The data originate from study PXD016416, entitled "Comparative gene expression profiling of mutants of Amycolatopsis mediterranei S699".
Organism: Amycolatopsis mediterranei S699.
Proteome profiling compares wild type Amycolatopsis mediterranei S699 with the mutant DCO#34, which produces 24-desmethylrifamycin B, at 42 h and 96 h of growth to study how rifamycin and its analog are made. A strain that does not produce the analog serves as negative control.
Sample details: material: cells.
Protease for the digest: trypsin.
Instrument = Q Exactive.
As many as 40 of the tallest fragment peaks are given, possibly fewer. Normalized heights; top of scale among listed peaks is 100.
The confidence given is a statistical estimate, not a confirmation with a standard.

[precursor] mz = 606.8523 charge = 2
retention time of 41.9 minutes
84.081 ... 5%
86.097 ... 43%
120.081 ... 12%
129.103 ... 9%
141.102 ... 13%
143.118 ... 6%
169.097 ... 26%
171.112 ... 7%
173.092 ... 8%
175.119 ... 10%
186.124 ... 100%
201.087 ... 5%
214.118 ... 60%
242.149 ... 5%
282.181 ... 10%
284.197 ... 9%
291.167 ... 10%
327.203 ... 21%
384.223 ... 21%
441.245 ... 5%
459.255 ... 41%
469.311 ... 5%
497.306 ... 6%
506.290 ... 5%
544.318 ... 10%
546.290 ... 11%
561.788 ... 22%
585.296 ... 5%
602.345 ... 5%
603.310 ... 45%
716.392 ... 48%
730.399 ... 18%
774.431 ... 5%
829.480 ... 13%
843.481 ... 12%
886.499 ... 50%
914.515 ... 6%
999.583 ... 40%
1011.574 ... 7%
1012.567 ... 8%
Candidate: NVLGIIGSPASGK
Reliability: confident, 99%
Mods: none
Molecular formula: C53H93N15O17
Calculated monoisotopic mass: 1211.6874 Da
Matched intensity: 80%
Cleavages seen: 8 of 12
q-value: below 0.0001
Source protein: Fructose transport system kinase (RAM_46850, A0A9R0UFN7)
Position in protein: 21-33
Organism: Amycolatopsis mediterranei
Order not shown by the fragments: N1-V2, P9-A10, S11-K13
Interpreted peaks:
84.08  immonium K-NH3
86.10  immonium L/I
129.10  y1-H2O
141.10  int PA-CO
143.12  int LG-CO
169.10  int PA
171.11  int LG
186.12  a2
214.12  b2
284.20  int LGI
291.17  y3
327.20  b3
384.22  b4
441.25  y5-H2O
459.26  y5
469.31  a5
497.31  b5
546.29  y6
585.30  y7-H2O
603.31  y7
716.39  y8
829.48  y9
886.50  y10
999.58  y11